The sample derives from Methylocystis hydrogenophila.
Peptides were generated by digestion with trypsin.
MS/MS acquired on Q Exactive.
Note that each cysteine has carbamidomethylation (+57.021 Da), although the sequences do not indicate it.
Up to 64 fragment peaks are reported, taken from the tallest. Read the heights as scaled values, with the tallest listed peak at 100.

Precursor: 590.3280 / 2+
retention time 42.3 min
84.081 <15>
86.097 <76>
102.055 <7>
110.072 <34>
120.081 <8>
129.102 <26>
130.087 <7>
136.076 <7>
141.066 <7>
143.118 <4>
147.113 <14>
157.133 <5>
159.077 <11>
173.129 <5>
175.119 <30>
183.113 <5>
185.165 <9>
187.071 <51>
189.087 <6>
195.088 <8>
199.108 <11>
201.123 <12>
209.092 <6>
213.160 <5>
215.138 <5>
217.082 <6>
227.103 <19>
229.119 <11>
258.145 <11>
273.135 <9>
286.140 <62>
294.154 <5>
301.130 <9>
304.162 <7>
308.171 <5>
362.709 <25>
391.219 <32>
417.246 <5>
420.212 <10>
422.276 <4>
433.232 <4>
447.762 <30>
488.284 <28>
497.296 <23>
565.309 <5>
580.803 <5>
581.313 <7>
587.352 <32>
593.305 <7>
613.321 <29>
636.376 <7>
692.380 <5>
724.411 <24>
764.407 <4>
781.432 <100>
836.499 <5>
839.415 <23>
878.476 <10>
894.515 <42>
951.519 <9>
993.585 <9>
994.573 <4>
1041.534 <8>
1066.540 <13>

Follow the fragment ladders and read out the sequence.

The precursor appears at m/z 590.3280 with charge 2+; its neutral mass is 1178.641 Da.

From the C-terminus, the y series, with water plus one proton (19.018) as its origin:
y1 175.119: +156.101 = R
y2 304.162: +129.043 = E
y3 417.246: +113.084 = L/I
y4 488.284: +71.038 = A
y5 587.352: +99.068 = V
y6 724.411: +137.059 = H
y7 781.432: +57.021 = G
y8 894.515: +113.083 = L/I
y9 993.585: +99.070 = V
What is left from the last y ion to MH+: 186.06 = a gap that fits W, or A + D, or E + G (order open)

b ions: N-terminus first, starting mass one proton (1.007):
b(n) 187.071: +186.064 = a gap that fits W, or A + D, or E + G (order open)
b(n) 286.140: +99.069 = V
b(n) 593.305: +307.165 = a gap, left open
b(n) 692.380: +99.075 = V

So far the sequence reads <gap 186.064>VLGHVALER, with masses in place of the unread parts. Mass does not tell L from I, so L stands for either.

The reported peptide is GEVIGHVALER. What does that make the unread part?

Gap 186.064 -> GE (186.064)
Total: 1178.641 Da calculated, 1178.641 Da from the precursor.

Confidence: near certain, 99%
Marked peaks: 86.097 -> imm L/I, 102.055 -> imm E, 110.072 -> imm H, 159.077 -> a2, 175.119 -> y1, 185.165 -> VI-CO internal, 187.071 -> b2, 195.088 -> GH internal, 201.123 -> EV-CO internal, 213.160 -> VI internal, 229.119 -> EV internal, 258.145 -> a3, 286.140 -> b3, 294.154 -> GHV internal, 304.162 -> y2, 308.171 -> IGH internal, 362.709 -> y6 2+, 391.219 -> y7 2+, 417.246 -> y3, 447.762 -> y8 2+, 488.284 -> y4, 497.296 -> y9 2+, 565.309 -> a6, 587.352 -> y5, 593.305 -> b6, 692.380 -> b7, 724.411 -> y6, 764.407 -> y7-NH3, 781.432 -> y7, 894.515 -> y8, 993.585 -> y9